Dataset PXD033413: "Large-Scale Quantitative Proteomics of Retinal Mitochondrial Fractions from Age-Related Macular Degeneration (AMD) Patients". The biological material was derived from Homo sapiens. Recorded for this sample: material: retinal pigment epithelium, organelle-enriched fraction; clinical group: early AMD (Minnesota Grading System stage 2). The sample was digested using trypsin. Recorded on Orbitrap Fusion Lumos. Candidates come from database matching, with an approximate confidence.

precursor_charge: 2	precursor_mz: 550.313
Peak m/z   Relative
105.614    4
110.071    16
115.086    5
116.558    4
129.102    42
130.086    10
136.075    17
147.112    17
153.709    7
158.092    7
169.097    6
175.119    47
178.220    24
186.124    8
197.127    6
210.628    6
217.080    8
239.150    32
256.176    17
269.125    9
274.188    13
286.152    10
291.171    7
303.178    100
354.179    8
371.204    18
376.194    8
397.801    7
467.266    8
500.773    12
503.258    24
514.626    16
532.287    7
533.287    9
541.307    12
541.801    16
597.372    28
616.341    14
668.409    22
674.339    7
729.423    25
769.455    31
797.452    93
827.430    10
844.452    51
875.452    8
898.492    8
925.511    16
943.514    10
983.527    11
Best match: VRDLLAEQR, probability 99%
PTMs: none | Elemental formula: C46H82N16O15 | Explained intensity: 66% | Cleavages seen: 7 of 8 | Neutral mass: 1098.611 Da | Stretches of unproven order: V1-R2
Annotated peaks:
  303.178 y2
  797.452 b7
  844.452 y7
  175.119 y1
  239.150 b2-NH3
  769.455 a7
  597.372 b5
  729.423 y6
  503.258 y4
  668.409 b6
  371.204 b3
  256.176 b2
  541.801 parent-NH3²⁺
  925.511 b8
  616.341 y5
  541.307 parent-H2O²⁺
  983.527 y8-NH3
  827.430 y7-NH3
  286.152 y2-NH3
  354.179 b3-NH3
  467.266 b4-NH3
  158.092 y1-NH3